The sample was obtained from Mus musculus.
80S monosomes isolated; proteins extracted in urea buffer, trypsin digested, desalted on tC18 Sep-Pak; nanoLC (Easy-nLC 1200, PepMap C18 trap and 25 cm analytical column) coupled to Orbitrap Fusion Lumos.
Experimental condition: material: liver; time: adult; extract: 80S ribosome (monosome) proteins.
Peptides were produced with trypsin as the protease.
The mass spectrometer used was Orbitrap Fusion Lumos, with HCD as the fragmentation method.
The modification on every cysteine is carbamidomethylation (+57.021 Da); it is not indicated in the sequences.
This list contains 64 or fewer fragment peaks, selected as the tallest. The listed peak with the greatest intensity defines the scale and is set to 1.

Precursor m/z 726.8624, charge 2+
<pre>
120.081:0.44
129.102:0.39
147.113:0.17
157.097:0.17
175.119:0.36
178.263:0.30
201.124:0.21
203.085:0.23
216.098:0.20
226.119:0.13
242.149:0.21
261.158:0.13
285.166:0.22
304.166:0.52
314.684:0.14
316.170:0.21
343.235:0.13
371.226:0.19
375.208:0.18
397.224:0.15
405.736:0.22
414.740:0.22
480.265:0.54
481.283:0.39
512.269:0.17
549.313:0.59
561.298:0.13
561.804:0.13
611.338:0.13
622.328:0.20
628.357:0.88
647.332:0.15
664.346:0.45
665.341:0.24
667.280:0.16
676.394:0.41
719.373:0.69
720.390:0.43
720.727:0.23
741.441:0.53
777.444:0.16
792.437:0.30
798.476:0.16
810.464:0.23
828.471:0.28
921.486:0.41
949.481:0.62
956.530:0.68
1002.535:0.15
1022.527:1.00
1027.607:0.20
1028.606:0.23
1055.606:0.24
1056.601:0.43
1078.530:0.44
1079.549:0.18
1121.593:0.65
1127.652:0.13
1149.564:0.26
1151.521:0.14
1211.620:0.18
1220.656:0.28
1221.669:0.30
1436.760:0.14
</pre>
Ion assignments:
  175.119 y1 +R
  480.265 y4 +PHA
  676.394 y6 +PV
  777.444 y7 +T
  949.481 y9 +GD
  1078.530 y10 +E
  1149.564 y11 +A
  157.097 b1 +(+43.01)-L
  304.166 b2 +F
  375.208 b3 +A
  129.102 a1
  120.081 immonium F
Top hit: (+43.01)-LFAEGDTPVPHAR
Reliability: 85%
Modified residues: carbamylation on the N-terminus; Theoretical neutral mass: 1451.7157 Da; Precursor error: -3.8 ppm; Matched intensity: 23%; Bond coverage: 8 of 12; Protein's organism: Mus musculus; Observed mass: 1451.710 Da